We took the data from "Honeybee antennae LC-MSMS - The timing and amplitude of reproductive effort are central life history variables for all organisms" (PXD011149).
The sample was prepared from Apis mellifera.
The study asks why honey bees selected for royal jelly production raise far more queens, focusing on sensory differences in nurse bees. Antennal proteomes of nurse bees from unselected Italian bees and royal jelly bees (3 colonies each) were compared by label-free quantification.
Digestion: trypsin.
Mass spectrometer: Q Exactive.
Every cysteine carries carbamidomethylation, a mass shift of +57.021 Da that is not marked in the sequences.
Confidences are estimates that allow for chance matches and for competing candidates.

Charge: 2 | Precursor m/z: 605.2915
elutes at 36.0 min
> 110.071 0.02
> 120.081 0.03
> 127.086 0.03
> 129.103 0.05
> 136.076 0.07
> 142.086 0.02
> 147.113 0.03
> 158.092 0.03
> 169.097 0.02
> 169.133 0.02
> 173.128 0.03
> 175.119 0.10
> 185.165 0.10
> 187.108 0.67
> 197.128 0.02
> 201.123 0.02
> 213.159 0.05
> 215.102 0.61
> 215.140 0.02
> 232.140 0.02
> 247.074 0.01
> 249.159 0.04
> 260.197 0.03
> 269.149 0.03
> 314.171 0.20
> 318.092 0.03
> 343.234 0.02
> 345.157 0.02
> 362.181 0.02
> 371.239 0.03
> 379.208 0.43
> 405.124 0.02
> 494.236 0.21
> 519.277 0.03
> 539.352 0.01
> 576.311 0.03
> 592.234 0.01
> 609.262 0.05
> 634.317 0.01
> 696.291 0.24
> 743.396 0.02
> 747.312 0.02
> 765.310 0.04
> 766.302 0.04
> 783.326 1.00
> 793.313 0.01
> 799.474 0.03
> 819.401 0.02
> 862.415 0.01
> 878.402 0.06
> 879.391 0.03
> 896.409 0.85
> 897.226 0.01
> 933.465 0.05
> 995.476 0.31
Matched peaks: y1 +R at 175.119; y2 +G at 232.140; y3 +F at 379.208; y4 +D at 494.236; y5 +D at 609.262; y6 +S at 696.291; y7 +S at 783.326; y8 +L at 896.409; y9 +V at 995.476; b2 +DV at 215.102; b3 +V at 314.171; y1-NH3 at 158.092; y3-NH3 at 362.181; y5-NH3 at 592.234; y7-H2O at 765.310; y7-NH3 at 766.302; y8-H2O at 878.402; y8-NH3 at 879.391; a2 at 187.108; LS-CO internal at 173.128; VL-CO internal at 185.165; LS internal at 201.123; VL internal at 213.159; SDD internal at 318.092; SSDD internal at 405.124; Imm-F at 120.081
Candidate: DVVLSSDDFGR
Certainty: secure
Not ruled out: n/a
Intensity explained: 88%
Protein match: Spectrin alpha chain isoform X1 (551291, A0A7M7IGA1)
Position in protein: 278-288
Neutral mass: 1208.568 Da
Order not shown by the fragments: D1-V2